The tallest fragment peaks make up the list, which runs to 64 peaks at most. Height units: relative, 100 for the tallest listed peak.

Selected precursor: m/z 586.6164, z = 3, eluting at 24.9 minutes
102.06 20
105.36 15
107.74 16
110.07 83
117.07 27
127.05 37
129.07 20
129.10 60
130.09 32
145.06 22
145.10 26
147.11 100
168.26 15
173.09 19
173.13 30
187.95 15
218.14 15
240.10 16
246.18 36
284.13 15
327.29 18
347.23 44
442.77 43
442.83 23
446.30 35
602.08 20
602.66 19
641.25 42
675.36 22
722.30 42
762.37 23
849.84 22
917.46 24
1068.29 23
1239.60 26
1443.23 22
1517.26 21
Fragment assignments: 147.11 -> y1 | 246.18 -> y2 | 347.23 -> y3 | 446.30 -> y4 | 675.36 -> y6 | 917.46 -> y9 | 145.06 -> b2 | 641.25 -> b6 | 129.10 -> y1-H2O | 130.09 -> y1-NH3 | 127.05 -> b2-H2O | 722.30 -> b7-H2O | 117.07 -> a2 | 129.07 -> internal AG | 145.10 -> internal TA-CO | 173.09 -> internal TA | 102.06 -> imm. E | 110.07 -> imm. H
Plausible peptides:
#1 GSEEHTVTAGNNDVTVK (very high, 99%)
Modifications: none
Mass error: +2.6 ppm
Bond coverage: 8 of 16
Order not fixed by the main ion series: G1-S2, E3-T6, V7-T8, A9-N11, N12-D13

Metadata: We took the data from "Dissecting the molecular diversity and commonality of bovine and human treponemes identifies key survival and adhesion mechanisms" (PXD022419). The sample: material: cell pellet. Protease used: trypsin. Data acquired on Q Exactive.